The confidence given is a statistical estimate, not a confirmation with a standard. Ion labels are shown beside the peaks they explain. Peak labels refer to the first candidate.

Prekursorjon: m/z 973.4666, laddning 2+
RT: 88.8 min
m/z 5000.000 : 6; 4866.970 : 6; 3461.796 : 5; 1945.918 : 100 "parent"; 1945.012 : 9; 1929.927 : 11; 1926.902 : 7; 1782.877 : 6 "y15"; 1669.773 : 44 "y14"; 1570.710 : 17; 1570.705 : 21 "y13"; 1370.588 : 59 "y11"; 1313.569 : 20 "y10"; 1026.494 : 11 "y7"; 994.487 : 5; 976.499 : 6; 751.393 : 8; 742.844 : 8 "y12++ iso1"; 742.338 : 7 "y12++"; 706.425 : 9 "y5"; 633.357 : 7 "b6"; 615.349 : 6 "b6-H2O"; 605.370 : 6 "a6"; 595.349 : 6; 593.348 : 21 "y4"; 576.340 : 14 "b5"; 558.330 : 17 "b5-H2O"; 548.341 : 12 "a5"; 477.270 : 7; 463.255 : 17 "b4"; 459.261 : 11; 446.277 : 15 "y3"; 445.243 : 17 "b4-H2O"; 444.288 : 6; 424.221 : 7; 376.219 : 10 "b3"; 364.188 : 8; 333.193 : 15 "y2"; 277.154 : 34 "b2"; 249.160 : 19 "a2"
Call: YLVSLGGDDC(cam)C(cam)IFLWK - 99%
Calculated monoisotopic mass: 1944.9114 Da
Precursor error: +3.7 ppm
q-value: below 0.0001
Precursor neutral mass: 1944.919 Da

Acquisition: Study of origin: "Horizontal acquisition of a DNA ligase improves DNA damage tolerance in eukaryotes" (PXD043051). This one is from Adineta vaga. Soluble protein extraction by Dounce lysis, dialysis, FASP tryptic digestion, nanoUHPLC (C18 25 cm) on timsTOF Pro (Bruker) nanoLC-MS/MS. Enzyme: trypsin. MS used: timsTOF Pro.